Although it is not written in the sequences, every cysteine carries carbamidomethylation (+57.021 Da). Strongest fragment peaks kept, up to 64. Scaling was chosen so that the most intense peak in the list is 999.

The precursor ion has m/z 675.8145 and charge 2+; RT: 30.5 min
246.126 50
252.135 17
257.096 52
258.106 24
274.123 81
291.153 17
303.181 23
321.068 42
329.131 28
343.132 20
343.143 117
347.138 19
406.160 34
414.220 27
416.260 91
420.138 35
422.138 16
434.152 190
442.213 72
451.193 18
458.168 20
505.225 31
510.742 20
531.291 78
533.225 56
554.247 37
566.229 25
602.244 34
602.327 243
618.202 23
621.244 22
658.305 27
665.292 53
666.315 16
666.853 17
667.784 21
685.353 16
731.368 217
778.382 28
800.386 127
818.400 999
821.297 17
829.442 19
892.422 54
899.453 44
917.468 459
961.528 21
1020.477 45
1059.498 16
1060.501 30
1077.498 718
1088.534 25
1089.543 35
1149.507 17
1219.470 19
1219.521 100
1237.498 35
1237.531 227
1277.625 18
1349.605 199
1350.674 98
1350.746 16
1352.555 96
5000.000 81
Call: LCCVSEADIQR
Estimated confidence: very strong, 99%
Modifications: only the fixed ones | Elemental formula: C53H91N17O20S2 | Theoretical neutral mass: 1349.6068 Da | Cleavages seen: 9 of 10 | Precursor neutral mass: 1349.614 Da
Explained peaks:
246.126 50 a2
252.135 17 none
257.096 52 none
258.106 24 none
274.123 81 b2
291.153 17 none
303.181 23 y2
321.068 42 internal-CC
329.131 28 none
343.132 20 none
343.143 117 none
347.138 19 internal-CVS
406.160 34 a3
414.220 27 none
416.260 91 y3
420.138 35 internal-CCV
422.138 16 none
434.152 190 b3
442.213 72 none
451.193 18 none
458.168 20 none
505.225 31 a4
510.742 20 none
531.291 78 y4
533.225 56 b4
554.247 37 none
566.229 25 none
602.244 34 b5-H2O
602.327 243 y5
618.202 23 none
621.244 22 none
658.305 27 none
665.292 53 none
666.315 16 none
666.853 17 none
667.784 21 none
685.353 16 none
731.368 217 y6
778.382 28 none
800.386 127 y7-H2O
818.400 999 y7
821.297 17 none
829.442 19 none
892.422 54 none
899.453 44 y8-H2O
917.468 459 y8
961.528 21 none
1020.477 45 none
1059.498 16 y9-H2O
1060.501 30 none
1077.498 718 y9
1088.534 25 none
1089.543 35 none
1149.507 17 none
1219.470 19 none
1219.521 100 y10-H2O
1237.498 35 none
1237.531 227 y10
1277.625 18 none
1349.605 199 none
1350.674 98 none
1350.746 16 none
1352.555 96 none
5000.000 81 none

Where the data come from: organism=Adineta vaga. The sample: material: whole animal soluble protein extract. The proteins were cleaved with trypsin. The instrument was timsTOF Pro.